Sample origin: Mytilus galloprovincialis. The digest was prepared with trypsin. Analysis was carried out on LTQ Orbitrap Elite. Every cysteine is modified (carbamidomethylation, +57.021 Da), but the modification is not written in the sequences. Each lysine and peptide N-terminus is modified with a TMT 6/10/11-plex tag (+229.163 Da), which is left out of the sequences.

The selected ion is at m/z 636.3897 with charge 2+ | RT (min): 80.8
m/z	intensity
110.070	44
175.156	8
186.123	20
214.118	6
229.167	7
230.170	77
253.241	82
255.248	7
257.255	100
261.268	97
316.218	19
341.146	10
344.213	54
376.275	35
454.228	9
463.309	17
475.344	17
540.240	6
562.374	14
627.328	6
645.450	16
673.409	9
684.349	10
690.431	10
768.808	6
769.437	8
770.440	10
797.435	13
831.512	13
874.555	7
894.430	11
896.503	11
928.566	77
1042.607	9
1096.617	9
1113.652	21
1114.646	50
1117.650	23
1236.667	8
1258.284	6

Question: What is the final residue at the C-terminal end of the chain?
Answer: Lysine [K].

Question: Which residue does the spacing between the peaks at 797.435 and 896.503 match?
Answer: The spacing comes out at 99.068. That corresponds to valine (V), residue mass 99.068.

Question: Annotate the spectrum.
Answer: 376.275 is y1+, 475.344 is y2+, 645.450 is y4+, 831.512 is y6+, 928.566 is y7+, 344.213 is b1+, 627.328 is b4+, 684.349 is b5+, 797.435 is b6+, 896.503 is b7+, 316.218 is a1+, 769.437 is a6+, 341.146 is internal PGEG, 454.228 is internal PGEGI, 230.170 is tag ion

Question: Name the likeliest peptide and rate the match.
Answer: NPGEGIVK
Confidence: 98%

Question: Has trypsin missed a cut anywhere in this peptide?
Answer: None present.

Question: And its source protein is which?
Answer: PLAT domain-containing protein (MGAL_10B012719, A0A8B6GGR0), residues 2097 to 2104 (shared; other genes: 3).

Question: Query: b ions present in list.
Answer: b1, b4, b5, b6 and b7.

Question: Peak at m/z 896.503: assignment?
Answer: It is b7+ at m/z 896.503: the first 7 residues (NPGEGIV), charge 1+.